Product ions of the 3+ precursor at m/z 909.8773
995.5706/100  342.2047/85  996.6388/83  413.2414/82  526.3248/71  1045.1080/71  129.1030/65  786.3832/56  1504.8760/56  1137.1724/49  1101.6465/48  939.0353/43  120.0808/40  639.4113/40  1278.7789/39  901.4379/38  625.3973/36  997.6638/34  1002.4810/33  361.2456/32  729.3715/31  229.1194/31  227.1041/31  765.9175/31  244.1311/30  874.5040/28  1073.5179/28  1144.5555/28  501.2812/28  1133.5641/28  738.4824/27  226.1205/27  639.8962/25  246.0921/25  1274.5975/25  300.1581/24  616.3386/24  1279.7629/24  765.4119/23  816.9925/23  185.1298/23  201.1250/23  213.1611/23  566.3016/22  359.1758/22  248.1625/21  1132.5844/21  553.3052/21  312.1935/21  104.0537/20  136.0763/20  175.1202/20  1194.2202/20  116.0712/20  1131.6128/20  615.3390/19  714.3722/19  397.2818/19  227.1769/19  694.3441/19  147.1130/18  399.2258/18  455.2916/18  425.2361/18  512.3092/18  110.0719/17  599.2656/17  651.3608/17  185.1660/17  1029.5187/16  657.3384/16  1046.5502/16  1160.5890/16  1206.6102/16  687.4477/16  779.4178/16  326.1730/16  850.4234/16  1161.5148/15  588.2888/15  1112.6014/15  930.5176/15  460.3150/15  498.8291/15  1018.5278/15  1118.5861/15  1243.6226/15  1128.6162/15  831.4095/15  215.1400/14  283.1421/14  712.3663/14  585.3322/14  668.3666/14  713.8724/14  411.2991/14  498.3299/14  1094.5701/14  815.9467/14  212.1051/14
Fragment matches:
- y1 +K, 147.11
- y2 +T, 248.16
- y3 +L, 361.25
- y4 +V, 460.32
- y6 +NI, 687.45
- y9 +PLV, 996.64
- y9++, 498.83
- y12 +PNA, 1278.78
- y12++, 639.90
- y14 +PE, 1504.88
- y15++ +K, 816.99
- y16++ +D, 874.50
- y17++ +E, 939.04
- y18++ +L, 995.57
- y19++ +V, 1045.11
- y20++ +L, 1101.65
- y21++ +A, 1137.17
- b2 +LD, 229.12
- b3 +I, 342.20
- b4 +L, 455.29
- b5 +A, 526.32
- b6 +L, 639.41
- b7 +V, 738.48
- y1-H2O, 129.10
- y2-NH3++, 116.07
- y17-NH3++, 930.52
- a2, 201.13
- a5, 498.33
- int. PNA, 283.14
- int. LALV, 397.28
- int. ILAL, 411.30
- int. DILA, 413.24
Rank 1: LDILALVLEDKPEPNAPLVNIVLTK [0.99]
Calculated monoisotopic mass: 2726.5834 Da; Precursor error: +9.8 ppm; Explained intensity: 46%; Source protein: Aldehyde:ferredoxin oxidoreductase, tungsten-containing (aor, Q72CV4); Species: Nitratidesulfovibrio vulgaris; Neutral mass: 2726.610 Da

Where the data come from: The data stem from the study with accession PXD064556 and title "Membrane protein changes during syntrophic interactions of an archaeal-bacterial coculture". The study covers Nitratidesulfovibrio vulgaris str. Hildenborough and Methanococcus maripaludis S2. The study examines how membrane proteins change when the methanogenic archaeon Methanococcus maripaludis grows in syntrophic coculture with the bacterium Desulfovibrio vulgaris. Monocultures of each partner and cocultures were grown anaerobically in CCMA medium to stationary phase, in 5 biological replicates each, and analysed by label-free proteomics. Sample conditions: material: whole cells; medium: CCMA medium, anaerobic, 37 °C; time: stationary phase. Proteins were proteolysed with trypsin. Acquired on Orbitrap Exploris 480 with HCD.